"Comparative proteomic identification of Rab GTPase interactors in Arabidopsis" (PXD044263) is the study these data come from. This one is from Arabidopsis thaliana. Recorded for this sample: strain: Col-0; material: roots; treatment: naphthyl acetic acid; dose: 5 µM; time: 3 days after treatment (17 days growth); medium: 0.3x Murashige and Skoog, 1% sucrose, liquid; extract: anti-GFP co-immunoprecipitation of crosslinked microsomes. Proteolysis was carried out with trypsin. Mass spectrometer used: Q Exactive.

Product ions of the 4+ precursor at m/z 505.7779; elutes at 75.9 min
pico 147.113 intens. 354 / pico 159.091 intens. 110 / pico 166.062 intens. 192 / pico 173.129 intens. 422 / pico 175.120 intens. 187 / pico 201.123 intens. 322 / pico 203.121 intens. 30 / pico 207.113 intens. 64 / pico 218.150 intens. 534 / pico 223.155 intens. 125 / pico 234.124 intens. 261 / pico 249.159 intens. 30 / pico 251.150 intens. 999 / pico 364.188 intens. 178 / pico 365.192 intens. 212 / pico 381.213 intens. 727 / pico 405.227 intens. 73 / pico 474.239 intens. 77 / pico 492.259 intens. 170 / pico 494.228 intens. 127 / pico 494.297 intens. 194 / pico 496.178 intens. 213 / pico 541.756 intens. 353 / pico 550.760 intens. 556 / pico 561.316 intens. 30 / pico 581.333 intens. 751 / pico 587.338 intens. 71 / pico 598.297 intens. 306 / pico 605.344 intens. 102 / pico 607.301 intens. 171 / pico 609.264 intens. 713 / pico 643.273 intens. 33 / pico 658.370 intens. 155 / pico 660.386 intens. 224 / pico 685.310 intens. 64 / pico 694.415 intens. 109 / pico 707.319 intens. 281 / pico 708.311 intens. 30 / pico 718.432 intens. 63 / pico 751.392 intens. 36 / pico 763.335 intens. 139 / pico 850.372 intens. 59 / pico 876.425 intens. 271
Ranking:
#1 LHNEDPGIHSLLLSLYAK, probability 0.99
Elemental formula: C92H146N24O27; Monoisotopic mass: 2019.0789 Da; Precursor error: +1.8 ppm; Observed mass: 2019.082 Da; Order not fixed by the main ion series: L1-H2, E4-D5, P6-G7, H9-S10
Fragment ions: y1 at 147.11; y2 at 218.15; y3 at 381.21; y4 at 494.30; y5 at 581.33; y6 at 694.42; b2 at 251.15; b3 at 365.19; b5 at 609.26; b7 at 763.34; b8 at 876.43; b10²⁺ at 550.76; b11²⁺ at 607.30; y2-NH3 at 201.12; y3-NH3 at 364.19; b10-H2O²⁺ at 541.76; b11-H2O²⁺ at 598.30; a2 at 223.16; int PGIH at 405.23; int PGIHS at 492.26; int HNED at 496.18; int PGIHSL at 605.34